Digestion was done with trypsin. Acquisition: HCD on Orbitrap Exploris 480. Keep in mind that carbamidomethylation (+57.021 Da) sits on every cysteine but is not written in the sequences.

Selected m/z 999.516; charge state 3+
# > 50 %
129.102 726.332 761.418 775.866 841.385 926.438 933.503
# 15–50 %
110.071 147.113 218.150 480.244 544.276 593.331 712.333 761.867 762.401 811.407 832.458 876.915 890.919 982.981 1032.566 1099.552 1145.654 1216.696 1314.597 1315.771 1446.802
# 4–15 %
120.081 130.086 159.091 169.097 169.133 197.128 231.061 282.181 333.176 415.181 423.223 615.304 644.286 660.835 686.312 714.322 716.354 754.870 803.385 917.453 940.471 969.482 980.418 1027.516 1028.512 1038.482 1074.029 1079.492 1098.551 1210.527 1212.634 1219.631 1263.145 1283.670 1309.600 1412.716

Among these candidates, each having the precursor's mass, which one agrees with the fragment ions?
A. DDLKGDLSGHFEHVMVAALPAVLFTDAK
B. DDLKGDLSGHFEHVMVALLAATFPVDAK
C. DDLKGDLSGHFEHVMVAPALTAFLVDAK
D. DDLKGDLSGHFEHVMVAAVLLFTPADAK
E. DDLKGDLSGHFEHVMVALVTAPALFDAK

Which one? E, DDLKGDLSGHFEHVMVALVTAPALFDAK. Matched b and y ions by option: 17 for A, 19 for B, 17 for C, 17 for D and 24 for E.

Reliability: secure, 99%
Peak labels:
- 110.071: immonium H
- 120.081: immonium F
- 129.102: y1-H2O
- 130.086: y1-NH3
- 147.113: y1
- 169.097: int(AP)
- 218.150: y2
- 231.061: b2
- 282.181: int(PAL)
- 333.176: y3
- 480.244: y4
- 544.276: int(PALFD)
- 593.331: y5
- 644.286: b6
- 726.332: b13++
- 761.418: y7
- 775.866: b14++
- 832.458: y8
- 841.385: b15++
- 890.919: b16++
- 926.438: b17++
- 933.503: y9
- 982.981: b18++
- 1032.566: y10
- 1038.482: b10
- 1074.029: b20-H2O++
- 1145.654: y11
- 1216.696: y12
- 1263.145: y24++
- 1314.597: b12
- 1315.771: y13
- 1446.802: y14
Further peaks fit a co-eluting peptide: VPSTEAEALASSLM(+15.99)GLFEK (2+, m/z 998.50): b2 197.128, y3 423.223, b10 969.482, y9 1027.516, y10 1098.551